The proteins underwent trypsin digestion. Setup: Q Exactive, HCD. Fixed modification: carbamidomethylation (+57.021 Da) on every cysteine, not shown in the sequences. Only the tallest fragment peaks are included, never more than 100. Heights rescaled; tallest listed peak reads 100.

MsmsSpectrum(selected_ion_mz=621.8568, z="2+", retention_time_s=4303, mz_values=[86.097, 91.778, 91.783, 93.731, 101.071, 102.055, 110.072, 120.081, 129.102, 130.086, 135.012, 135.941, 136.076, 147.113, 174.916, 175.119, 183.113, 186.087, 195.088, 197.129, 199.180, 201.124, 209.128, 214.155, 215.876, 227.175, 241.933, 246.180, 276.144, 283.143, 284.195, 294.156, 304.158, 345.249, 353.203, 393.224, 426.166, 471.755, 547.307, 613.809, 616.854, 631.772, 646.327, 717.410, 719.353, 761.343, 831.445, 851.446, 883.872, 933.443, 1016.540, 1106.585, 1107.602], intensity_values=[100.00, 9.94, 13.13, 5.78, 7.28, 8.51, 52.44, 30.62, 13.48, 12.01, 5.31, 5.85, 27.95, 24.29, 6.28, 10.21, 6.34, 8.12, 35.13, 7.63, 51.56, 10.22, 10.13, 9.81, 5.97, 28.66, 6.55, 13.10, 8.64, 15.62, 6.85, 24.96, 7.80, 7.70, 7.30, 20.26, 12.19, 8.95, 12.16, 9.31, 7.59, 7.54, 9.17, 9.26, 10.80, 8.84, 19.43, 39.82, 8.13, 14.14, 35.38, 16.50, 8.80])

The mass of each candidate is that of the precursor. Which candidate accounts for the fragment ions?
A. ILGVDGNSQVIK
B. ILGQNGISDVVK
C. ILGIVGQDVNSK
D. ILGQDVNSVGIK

B

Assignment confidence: 0.99
Explained peaks: 86.097 [L/I immonium]; 101.071 [Q immonium]; 129.102 [y1-H2O]; 130.086 [y1-NH3]; 147.113 [y1]; 199.180 [a2]; 227.175 [b2]; 246.180 [y2]; 284.195 [b3]; 345.249 [y3]; 547.307 [y5]; 717.410 [y7]; 831.445 [y8]; 1016.540 [y10]